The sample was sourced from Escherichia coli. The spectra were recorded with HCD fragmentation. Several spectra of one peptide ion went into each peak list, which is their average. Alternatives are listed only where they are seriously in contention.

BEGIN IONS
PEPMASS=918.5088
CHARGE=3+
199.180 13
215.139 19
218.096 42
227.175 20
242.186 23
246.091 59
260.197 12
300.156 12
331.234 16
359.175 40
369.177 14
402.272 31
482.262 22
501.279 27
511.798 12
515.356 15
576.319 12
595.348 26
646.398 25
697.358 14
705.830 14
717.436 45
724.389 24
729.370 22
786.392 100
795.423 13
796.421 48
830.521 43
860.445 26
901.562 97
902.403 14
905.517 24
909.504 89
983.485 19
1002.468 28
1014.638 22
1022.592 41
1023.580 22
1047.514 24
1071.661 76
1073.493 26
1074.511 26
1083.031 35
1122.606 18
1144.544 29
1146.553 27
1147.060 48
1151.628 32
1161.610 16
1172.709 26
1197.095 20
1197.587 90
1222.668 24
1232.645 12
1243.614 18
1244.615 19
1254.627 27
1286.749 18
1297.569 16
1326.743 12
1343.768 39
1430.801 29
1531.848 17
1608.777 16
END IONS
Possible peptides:
1. GEIKPGDVLIEATSGNTGIALAMIAALK 99%
Modifications: none | Matched intensity: 50% | Cleavages seen: 21 of 27 | Taxon: Escherichia coli
Marked peaks: 901.562 y9; 909.504 b9; 1071.661 y11; 796.421 b8; 717.436 y7; 830.521 y8; 1022.592 b10; 1343.768 y14; 1151.628 b11; 402.272 y4; 1430.801 y15; 1172.709 y12; 595.348 internal-PGDVLI; 646.398 y6; 1222.668 b12; 242.186 y2-18; 482.262 internal-PGDVL; 1014.638 y10; 1023.580 b10 iso1; 227.175 internal-LI; 1286.749 y13; 1531.848 y16; 331.234 y3; 515.356 y5; 697.358 b7; 369.177 internal-PGDV; 199.180 internal-LI-28; 260.197 y2; 300.156 b3; 1326.743 y14-17; 511.798 b10^2+; 576.319 b11^2+